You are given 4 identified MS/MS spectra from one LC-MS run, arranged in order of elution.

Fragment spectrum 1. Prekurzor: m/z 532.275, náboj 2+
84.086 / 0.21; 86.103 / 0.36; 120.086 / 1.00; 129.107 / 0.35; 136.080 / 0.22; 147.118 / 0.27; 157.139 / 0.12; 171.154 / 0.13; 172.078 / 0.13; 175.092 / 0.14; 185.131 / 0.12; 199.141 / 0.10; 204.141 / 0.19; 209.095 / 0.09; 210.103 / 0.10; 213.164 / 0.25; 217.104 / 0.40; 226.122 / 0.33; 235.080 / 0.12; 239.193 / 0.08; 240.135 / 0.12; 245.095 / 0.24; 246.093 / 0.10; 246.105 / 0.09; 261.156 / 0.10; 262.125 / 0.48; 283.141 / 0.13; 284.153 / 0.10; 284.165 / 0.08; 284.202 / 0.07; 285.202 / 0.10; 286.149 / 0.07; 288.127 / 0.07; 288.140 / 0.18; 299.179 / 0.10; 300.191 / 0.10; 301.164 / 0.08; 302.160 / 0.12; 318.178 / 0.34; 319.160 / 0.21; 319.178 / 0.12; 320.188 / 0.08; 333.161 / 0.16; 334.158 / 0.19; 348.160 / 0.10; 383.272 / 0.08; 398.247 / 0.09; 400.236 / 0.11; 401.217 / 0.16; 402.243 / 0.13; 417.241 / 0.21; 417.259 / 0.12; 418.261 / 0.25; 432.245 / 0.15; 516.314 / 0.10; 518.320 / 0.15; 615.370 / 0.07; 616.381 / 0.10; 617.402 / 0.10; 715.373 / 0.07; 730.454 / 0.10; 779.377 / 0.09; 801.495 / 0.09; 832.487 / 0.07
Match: NGLSM[Oxidation]IIDGK
Confidence: 90%
Bond coverage: 6 of 9 | Taxon: Helicobacter pylori
Fragment ions:
84.086 / 0.21 (unassigned); 86.103 / 0.36 (unassigned); 120.086 / 1.00 (unassigned); 129.107 / 0.35 (y_1-H2O); 136.080 / 0.22 (unassigned); 147.118 / 0.27 (y_1); 157.139 / 0.12 (unassigned); 171.154 / 0.13 (unassigned); 172.078 / 0.13 (b_2); 175.092 / 0.14 (unassigned); 185.131 / 0.12 (unassigned); 199.141 / 0.10 (unassigned); 204.141 / 0.19 (y_2); 209.095 / 0.09 (unassigned); 210.103 / 0.10 (unassigned); 213.164 / 0.25 (unassigned); 217.104 / 0.40 (unassigned); 226.122 / 0.33 (unassigned); 235.080 / 0.12 (unassigned); 239.193 / 0.08 (unassigned); 240.135 / 0.12 (unassigned); 245.095 / 0.24 (unassigned); 246.093 / 0.10 (unassigned); 246.105 / 0.09 (unassigned); 261.156 / 0.10 (unassigned); 262.125 / 0.48 (unassigned); 283.141 / 0.13 (unassigned); 284.153 / 0.10 (unassigned); 284.165 / 0.08 (unassigned); 284.202 / 0.07 (unassigned); 285.202 / 0.10 (unassigned); 286.149 / 0.07 (unassigned); 288.127 / 0.07 (unassigned); 288.140 / 0.18 (unassigned); 299.179 / 0.10 (unassigned); 300.191 / 0.10 (unassigned); 301.164 / 0.08 (y_3-H2O); 302.160 / 0.12 (unassigned); 318.178 / 0.34 (unassigned); 319.160 / 0.21 (y_3); 319.178 / 0.12 (unassigned); 320.188 / 0.08 (unassigned); 333.161 / 0.16 (unassigned); 334.158 / 0.19 (unassigned); 348.160 / 0.10 (unassigned); 383.272 / 0.08 (unassigned); 398.247 / 0.09 (unassigned); 400.236 / 0.11 (unassigned); 401.217 / 0.16 (unassigned); 402.243 / 0.13 (unassigned); 417.241 / 0.21 (unassigned); 417.259 / 0.12 (unassigned); 418.261 / 0.25 (unassigned); 432.245 / 0.15 (y_4); 516.314 / 0.10 (unassigned); 518.320 / 0.15 (unassigned); 615.370 / 0.07 (unassigned); 616.381 / 0.10 (unassigned); 617.402 / 0.10 (unassigned); 715.373 / 0.07 (unassigned); 730.454 / 0.10 (unassigned); 779.377 / 0.09 (y_7); 801.495 / 0.09 (unassigned); 832.487 / 0.07 (unassigned)

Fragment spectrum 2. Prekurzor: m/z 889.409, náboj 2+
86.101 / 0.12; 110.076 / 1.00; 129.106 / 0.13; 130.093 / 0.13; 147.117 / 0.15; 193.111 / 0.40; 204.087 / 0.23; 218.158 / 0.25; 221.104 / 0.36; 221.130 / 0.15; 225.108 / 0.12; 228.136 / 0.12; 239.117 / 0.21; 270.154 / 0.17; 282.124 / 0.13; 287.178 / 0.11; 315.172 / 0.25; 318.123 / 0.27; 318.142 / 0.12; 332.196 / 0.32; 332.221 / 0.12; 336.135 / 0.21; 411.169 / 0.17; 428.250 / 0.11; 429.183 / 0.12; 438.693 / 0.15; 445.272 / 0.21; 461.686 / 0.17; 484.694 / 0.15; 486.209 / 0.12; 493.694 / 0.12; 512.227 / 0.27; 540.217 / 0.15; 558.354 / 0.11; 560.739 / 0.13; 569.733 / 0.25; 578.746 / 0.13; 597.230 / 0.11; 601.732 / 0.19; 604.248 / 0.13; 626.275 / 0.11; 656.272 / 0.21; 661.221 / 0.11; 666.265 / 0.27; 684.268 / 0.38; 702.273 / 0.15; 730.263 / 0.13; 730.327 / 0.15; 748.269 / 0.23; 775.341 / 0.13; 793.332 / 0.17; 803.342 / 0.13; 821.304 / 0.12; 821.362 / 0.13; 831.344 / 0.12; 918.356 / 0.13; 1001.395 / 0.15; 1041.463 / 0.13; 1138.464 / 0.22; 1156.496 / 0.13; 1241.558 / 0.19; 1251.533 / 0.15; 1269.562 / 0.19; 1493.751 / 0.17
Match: HM[Oxidation]DGFGSHTFSLINAK
Confidence: 99%
Bond coverage: 9 of 15 | Taxon: Helicobacter pylori
Fragment ions:
86.101 / 0.12 (unassigned); 110.076 / 1.00 (unassigned); 129.106 / 0.13 (unassigned); 130.093 / 0.13 (unassigned); 147.117 / 0.15 (y_1); 193.111 / 0.40 (unassigned); 204.087 / 0.23 (unassigned); 218.158 / 0.25 (y_2); 221.104 / 0.36 (b_2-CH4SO); 221.130 / 0.15 (unassigned); 225.108 / 0.12 (unassigned); 228.136 / 0.12 (unassigned); 239.117 / 0.21 (unassigned); 270.154 / 0.17 (unassigned); 282.124 / 0.13 (internal GSH); 287.178 / 0.11 (unassigned); 315.172 / 0.25 (y_3-NH3); 318.123 / 0.27 (unassigned); 318.142 / 0.12 (unassigned); 332.196 / 0.32 (y_3); 332.221 / 0.12 (unassigned); 336.135 / 0.21 (b_3-CH4SO); 411.169 / 0.17 (unassigned); 428.250 / 0.11 (y_4-NH3); 429.183 / 0.12 (internal FGSH); 438.693 / 0.15 (unassigned); 445.272 / 0.21 (y_4); 461.686 / 0.17 (unassigned); 484.694 / 0.15 (b_9-H2O++); 486.209 / 0.12 (unassigned); 493.694 / 0.12 (b_9++); 512.227 / 0.27 (unassigned); 540.217 / 0.15 (b_5-CH4SO); 558.354 / 0.11 (y_5); 560.739 / 0.13 (unassigned); 569.733 / 0.25 (unassigned); 578.746 / 0.13 (unassigned); 597.230 / 0.11 (unassigned); 601.732 / 0.19 (b_11-H2O++); 604.248 / 0.13 (unassigned); 626.275 / 0.11 (unassigned); 656.272 / 0.21 (unassigned); 661.221 / 0.11 (b_6); 666.265 / 0.27 (unassigned); 684.268 / 0.38 (b_7-CH4SO); 702.273 / 0.15 (unassigned); 730.263 / 0.13 (b_7-H2O); 730.327 / 0.15 (unassigned); 748.269 / 0.23 (b_7); 775.341 / 0.13 (unassigned); 793.332 / 0.17 (unassigned); 803.342 / 0.13 (unassigned); 821.304 / 0.12 (unassigned); 821.362 / 0.13 (unassigned); 831.344 / 0.12 (unassigned); 918.356 / 0.13 (unassigned); 1001.395 / 0.15 (unassigned); 1041.463 / 0.13 (unassigned); 1138.464 / 0.22 (unassigned); 1156.496 / 0.13 (b_11-CH4SO); 1241.558 / 0.19 (unassigned); 1251.533 / 0.15 (unassigned); 1269.562 / 0.19 (b_12-CH4SO); 1493.751 / 0.17 (y_14)

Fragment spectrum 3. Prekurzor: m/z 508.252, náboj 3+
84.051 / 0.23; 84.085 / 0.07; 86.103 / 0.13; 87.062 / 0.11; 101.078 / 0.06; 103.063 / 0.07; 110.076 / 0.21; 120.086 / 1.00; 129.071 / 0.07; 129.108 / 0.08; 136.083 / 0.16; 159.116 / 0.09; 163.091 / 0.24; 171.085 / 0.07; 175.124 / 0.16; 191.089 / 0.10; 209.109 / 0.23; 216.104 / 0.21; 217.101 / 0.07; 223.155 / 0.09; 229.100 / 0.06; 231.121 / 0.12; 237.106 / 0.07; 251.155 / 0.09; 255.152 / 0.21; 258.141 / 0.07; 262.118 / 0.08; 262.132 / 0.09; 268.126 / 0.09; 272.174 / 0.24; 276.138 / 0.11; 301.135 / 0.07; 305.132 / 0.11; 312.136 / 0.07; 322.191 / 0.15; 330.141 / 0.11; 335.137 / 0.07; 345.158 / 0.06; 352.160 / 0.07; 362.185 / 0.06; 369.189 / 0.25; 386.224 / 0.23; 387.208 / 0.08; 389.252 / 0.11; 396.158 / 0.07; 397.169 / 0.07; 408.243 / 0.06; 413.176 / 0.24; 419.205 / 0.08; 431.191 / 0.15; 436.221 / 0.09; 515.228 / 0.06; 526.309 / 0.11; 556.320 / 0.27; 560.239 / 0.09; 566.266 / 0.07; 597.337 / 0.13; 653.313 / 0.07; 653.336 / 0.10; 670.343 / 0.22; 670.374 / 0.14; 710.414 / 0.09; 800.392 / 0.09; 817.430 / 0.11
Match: TNNTFQFNGINPR
Confidence: 99%
Bond coverage: 9 of 12
Fragment ions:
84.051 / 0.23 (unassigned); 84.085 / 0.07 (unassigned); 86.103 / 0.13 (unassigned); 87.062 / 0.11 (unassigned); 101.078 / 0.06 (unassigned); 103.063 / 0.07 (unassigned); 110.076 / 0.21 (unassigned); 120.086 / 1.00 (unassigned); 129.071 / 0.07 (unassigned); 129.108 / 0.08 (unassigned); 136.083 / 0.16 (unassigned); 159.116 / 0.09 (unassigned); 163.091 / 0.24 (unassigned); 171.085 / 0.07 (unassigned); 175.124 / 0.16 (y_1); 191.089 / 0.10 (unassigned); 209.109 / 0.23 (unassigned); 216.104 / 0.21 (b_2); 217.101 / 0.07 (unassigned); 223.155 / 0.09 (unassigned); 229.100 / 0.06 (unassigned); 231.121 / 0.12 (unassigned); 237.106 / 0.07 (unassigned); 251.155 / 0.09 (unassigned); 255.152 / 0.21 (y_2-NH3); 258.141 / 0.07 (unassigned); 262.118 / 0.08 (unassigned); 262.132 / 0.09 (unassigned); 268.126 / 0.09 (unassigned); 272.174 / 0.24 (y_2); 276.138 / 0.11 (unassigned); 301.135 / 0.07 (unassigned); 305.132 / 0.11 (unassigned); 312.136 / 0.07 (b_3-H2O); 322.191 / 0.15 (unassigned); 330.141 / 0.11 (b_3); 335.137 / 0.07 (unassigned); 345.158 / 0.06 (unassigned); 352.160 / 0.07 (unassigned); 362.185 / 0.06 (unassigned); 369.189 / 0.25 (y_3-NH3); 386.224 / 0.23 (y_3); 387.208 / 0.08 (unassigned); 389.252 / 0.11 (unassigned); 396.158 / 0.07 (unassigned); 397.169 / 0.07 (unassigned); 408.243 / 0.06 (unassigned); 413.176 / 0.24 (b_4-H2O); 419.205 / 0.08 (unassigned); 431.191 / 0.15 (b_4); 436.221 / 0.09 (unassigned); 515.228 / 0.06 (unassigned); 526.309 / 0.11 (unassigned); 556.320 / 0.27 (y_5); 560.239 / 0.09 (b_5-H2O); 566.266 / 0.07 (unassigned); 597.337 / 0.13 (unassigned); 653.313 / 0.07 (unassigned); 653.336 / 0.10 (y_6-NH3); 670.343 / 0.22 (unassigned); 670.374 / 0.14 (y_6); 710.414 / 0.09 (unassigned); 800.392 / 0.09 (y_7-NH3); 817.430 / 0.11 (y_7)

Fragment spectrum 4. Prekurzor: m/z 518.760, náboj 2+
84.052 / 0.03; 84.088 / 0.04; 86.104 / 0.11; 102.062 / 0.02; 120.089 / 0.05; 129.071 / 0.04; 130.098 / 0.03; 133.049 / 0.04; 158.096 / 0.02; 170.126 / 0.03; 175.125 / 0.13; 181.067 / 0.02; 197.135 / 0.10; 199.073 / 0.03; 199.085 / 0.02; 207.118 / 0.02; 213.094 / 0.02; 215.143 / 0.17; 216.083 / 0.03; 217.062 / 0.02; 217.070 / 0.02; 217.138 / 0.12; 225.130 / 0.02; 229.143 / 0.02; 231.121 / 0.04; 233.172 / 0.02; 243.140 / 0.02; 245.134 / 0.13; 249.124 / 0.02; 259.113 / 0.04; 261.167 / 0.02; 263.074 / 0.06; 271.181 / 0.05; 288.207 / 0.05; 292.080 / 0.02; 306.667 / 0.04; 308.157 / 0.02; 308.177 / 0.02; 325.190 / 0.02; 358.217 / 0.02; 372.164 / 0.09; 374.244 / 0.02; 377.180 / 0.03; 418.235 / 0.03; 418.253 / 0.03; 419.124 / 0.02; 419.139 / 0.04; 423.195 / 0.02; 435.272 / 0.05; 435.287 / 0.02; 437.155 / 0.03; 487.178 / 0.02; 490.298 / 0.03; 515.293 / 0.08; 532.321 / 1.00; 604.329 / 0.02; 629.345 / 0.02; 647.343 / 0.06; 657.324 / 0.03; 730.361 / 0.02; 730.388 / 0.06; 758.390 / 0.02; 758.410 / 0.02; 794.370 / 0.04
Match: EIM[Oxidation]DPFLR
Confidence: 99%
Bond coverage: 6 of 7 | Taxon: Helicobacter pylori
Fragment ions:
84.052 / 0.03 (unassigned); 84.088 / 0.04 (unassigned); 86.104 / 0.11 (unassigned); 102.062 / 0.02 (unassigned); 120.089 / 0.05 (unassigned); 129.071 / 0.04 (unassigned); 130.098 / 0.03 (unassigned); 133.049 / 0.04 (unassigned); 158.096 / 0.02 (y_1-NH3); 170.126 / 0.03 (unassigned); 175.125 / 0.13 (y_1); 181.067 / 0.02 (unassigned); 197.135 / 0.10 (unassigned); 199.073 / 0.03 (unassigned); 199.085 / 0.02 (unassigned); 207.118 / 0.02 (unassigned); 213.094 / 0.02 (unassigned); 215.143 / 0.17 (a_2); 216.083 / 0.03 (unassigned); 217.062 / 0.02 (unassigned); 217.070 / 0.02 (unassigned); 217.138 / 0.12 (internal PF-CO); 225.130 / 0.02 (b_2-H2O); 229.143 / 0.02 (unassigned); 231.121 / 0.04 (unassigned); 233.172 / 0.02 (unassigned); 243.140 / 0.02 (b_2); 245.134 / 0.13 (internal PF); 249.124 / 0.02 (unassigned); 259.113 / 0.04 (unassigned); 261.167 / 0.02 (unassigned); 263.074 / 0.06 (internal M[Oxidation]D); 271.181 / 0.05 (y_2-NH3); 288.207 / 0.05 (y_2); 292.080 / 0.02 (unassigned); 306.667 / 0.04 (unassigned); 308.157 / 0.02 (unassigned); 308.177 / 0.02 (unassigned); 325.190 / 0.02 (unassigned); 358.217 / 0.02 (internal PFL); 372.164 / 0.09 (b_3-H2O); 374.244 / 0.02 (unassigned); 377.180 / 0.03 (unassigned); 418.235 / 0.03 (unassigned); 418.253 / 0.03 (y_3-NH3); 419.124 / 0.02 (unassigned); 419.139 / 0.04 (unassigned); 423.195 / 0.02 (unassigned); 435.272 / 0.05 (y_3); 435.287 / 0.02 (unassigned); 437.155 / 0.03 (unassigned); 487.178 / 0.02 (b_4-H2O); 490.298 / 0.03 (unassigned); 515.293 / 0.08 (y_4-NH3); 532.321 / 1.00 (y_4); 604.329 / 0.02 (unassigned); 629.345 / 0.02 (y_5-H2O); 647.343 / 0.06 (y_5); 657.324 / 0.03 (unassigned); 730.361 / 0.02 (unassigned); 730.388 / 0.06 (y_6-CH4SO); 758.390 / 0.02 (unassigned); 758.410 / 0.02 (unassigned); 794.370 / 0.04 (y_6)

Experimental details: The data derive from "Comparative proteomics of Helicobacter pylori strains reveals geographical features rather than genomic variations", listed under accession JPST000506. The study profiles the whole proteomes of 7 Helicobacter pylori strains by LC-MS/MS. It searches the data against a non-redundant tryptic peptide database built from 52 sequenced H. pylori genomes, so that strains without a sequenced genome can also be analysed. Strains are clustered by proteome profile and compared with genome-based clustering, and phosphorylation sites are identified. The sample: organism: Helicobacter pylori. Enzyme used for proteolysis: trypsin.